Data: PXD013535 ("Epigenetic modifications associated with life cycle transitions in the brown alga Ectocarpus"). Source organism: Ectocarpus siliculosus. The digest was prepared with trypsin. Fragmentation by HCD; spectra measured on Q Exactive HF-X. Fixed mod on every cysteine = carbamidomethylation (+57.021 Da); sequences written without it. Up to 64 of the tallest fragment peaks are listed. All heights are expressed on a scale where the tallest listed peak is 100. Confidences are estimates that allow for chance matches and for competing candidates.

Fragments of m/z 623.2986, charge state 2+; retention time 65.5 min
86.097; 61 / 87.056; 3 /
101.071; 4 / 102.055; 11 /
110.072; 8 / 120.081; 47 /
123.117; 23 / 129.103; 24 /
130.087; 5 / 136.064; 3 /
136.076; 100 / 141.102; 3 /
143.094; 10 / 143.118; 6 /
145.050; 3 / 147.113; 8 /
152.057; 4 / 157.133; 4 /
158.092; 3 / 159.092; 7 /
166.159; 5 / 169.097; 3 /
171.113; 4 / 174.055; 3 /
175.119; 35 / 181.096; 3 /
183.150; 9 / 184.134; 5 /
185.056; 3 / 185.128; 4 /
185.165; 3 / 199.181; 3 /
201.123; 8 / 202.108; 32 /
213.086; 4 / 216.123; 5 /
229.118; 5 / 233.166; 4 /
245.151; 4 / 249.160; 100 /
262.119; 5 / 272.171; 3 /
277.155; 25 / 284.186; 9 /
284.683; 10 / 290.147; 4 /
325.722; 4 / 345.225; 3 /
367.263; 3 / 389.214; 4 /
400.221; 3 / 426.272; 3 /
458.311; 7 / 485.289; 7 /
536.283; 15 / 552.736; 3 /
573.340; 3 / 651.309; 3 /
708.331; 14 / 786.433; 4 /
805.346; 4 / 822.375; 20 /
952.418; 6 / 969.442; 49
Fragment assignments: [(86.097, "imm L/I"), (87.056, "imm N"), (120.081, "imm F"), (136.076, "imm Y"), (158.092, "y1-NH3"), (175.119, "y1"), (249.160, "a2"), (262.119, "internal FN"), (277.155, "b2"), (290.147, "y2"), (389.214, "y3"), (536.283, "y4"), (651.309, "y5"), (708.331, "y6"), (805.346, "y7-NH3"), (822.375, "y7"), (952.418, "y8-NH3"), (969.442, "y8")]
First choice: YIFNGDFVDR
Conf.: highly likely
Other candidates: YLFNGDFVDR, less likely
These differ only by I and L, which have the same mass.
Chemical formula: C58H80N14O17 | Theoretical neutral mass: 1244.5826 Da | Mass error: +0.0 ppm | Matched intensity: 63% | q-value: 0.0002 | Observed mass: 1244.583 Da